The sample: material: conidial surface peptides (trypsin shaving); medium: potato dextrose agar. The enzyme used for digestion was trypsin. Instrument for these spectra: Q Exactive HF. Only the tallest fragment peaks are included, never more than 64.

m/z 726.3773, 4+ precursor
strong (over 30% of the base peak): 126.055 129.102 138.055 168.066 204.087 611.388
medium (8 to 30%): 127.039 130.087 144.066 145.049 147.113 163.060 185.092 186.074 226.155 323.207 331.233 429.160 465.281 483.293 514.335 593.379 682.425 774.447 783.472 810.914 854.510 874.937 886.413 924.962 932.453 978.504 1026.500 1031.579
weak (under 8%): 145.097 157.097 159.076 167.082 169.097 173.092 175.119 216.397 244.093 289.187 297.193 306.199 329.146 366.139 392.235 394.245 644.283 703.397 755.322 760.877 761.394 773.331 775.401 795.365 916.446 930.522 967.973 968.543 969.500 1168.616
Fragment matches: {"147.11": "y1 +K", "289.19": "y3 +AA", "145.10": "y3++", "514.34": "y5 +PK", "611.39": "y6 +P", "306.20": "y6++", "682.43": "y7 +A", "783.47": "y8 +T", "392.24": "y8++", "854.51": "y9 +A", "968.54": "y10 +N", "185.09": "b2 +PS", "429.16": "b4 +ED", "644.28": "b6 +SK", "773.33": "b7 +E", "886.41": "b8 +L", "775.40": "b14++", "810.91": "b15++ +A", "874.94": "b16++ +Q", "932.45": "b17++ +D", "967.97": "b18++ +A", "129.10": "y1-H2O", "130.09": "y1-NH3", "167.08": "b2-H2O", "755.32": "b7-H2O", "157.10": "a2", "297.19": "PKA internal", "323.21": "PPK internal", "329.15": "EAQ internal", "394.25": "APPK internal", "465.28": "PPKAA internal"}
Likeliest peptide: PSEDSKELPLRPAEAQDANATAPPKAAK (prob. 99%)
Mods: none; Chemical formula: C124H204N36O44; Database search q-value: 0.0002; From protein: Probable threonine--tRNA ligase, cytoplasmic (CNMCM8927_007057, A0AAN5YPE6); Position in protein: 2-29; Residues whose order the peaks leave open: P1-S2, E3-D4, S5-K6, P9-E14, P24-K25